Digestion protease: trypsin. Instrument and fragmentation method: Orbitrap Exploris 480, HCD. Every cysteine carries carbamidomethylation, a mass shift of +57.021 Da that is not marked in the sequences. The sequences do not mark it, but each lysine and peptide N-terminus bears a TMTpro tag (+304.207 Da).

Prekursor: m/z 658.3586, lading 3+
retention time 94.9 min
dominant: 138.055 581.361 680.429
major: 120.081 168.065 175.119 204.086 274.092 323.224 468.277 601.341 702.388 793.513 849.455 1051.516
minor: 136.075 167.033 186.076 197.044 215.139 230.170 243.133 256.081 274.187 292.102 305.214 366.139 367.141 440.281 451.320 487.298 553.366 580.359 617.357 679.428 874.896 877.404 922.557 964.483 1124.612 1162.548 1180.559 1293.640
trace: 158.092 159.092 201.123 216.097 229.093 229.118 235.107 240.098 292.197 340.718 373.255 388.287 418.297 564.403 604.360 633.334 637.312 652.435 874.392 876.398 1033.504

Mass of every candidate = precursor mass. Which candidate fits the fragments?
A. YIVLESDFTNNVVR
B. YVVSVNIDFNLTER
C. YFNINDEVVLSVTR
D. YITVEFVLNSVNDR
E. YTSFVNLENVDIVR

A, that is, YIVLESDFTNNVVR. Matching the b and y ions to the spectrum gives 17 for A, 2 for B, 2 for C, 3 for D and 3 for E.

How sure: 99%
Marked peaks:
immonium F	120.081
immonium Y	136.075
y1-NH3	158.092
y1	175.119
int. LE-CO	215.139
int. TN	216.097
int. NN	229.093
int. LE	243.133
y2	274.187
cleaved tag	305.214
y3	373.255
a1	440.281
b1	468.277
y4	487.298
a2	553.366
b2	581.361
y5	601.341
a3	652.435
b3	680.429
y6	702.388
b4	793.513
y7	849.455
b5	922.557
y8	964.483
y9-H2O	1033.504
y9	1051.516
b7	1124.612
y10-H2O	1162.548
y10	1180.559
y11	1293.640